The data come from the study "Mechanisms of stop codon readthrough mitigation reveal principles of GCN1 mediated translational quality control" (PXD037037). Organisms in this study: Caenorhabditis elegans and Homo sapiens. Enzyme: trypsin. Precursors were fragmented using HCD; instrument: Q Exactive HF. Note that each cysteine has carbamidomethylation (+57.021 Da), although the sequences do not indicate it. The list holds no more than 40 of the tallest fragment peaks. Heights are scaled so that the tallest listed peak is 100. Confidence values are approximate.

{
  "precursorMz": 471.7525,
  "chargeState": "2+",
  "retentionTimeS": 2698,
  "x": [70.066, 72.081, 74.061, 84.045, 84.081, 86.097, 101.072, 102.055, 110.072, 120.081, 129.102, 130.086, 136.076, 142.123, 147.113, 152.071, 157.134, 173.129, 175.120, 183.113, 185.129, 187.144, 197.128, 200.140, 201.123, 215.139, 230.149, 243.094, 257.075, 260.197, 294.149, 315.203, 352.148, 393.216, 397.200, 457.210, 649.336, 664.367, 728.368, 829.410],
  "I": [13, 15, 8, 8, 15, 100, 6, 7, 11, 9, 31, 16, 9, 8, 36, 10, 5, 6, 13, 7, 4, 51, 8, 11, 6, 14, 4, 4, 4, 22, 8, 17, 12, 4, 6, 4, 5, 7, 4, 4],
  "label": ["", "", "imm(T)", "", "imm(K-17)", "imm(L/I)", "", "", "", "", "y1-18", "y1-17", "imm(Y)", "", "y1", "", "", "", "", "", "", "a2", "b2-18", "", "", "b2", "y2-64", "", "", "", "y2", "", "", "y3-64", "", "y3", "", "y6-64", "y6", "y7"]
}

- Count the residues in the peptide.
  8 residues in total.

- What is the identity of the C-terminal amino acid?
  It is lysine (K).

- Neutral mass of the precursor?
  That works out to 941.490 Da: (m/z − 1.00728) × 2.

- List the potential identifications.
  ITTGLYM(ox)K, 99%

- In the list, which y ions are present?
  y1, y2, y3, y6 and y7.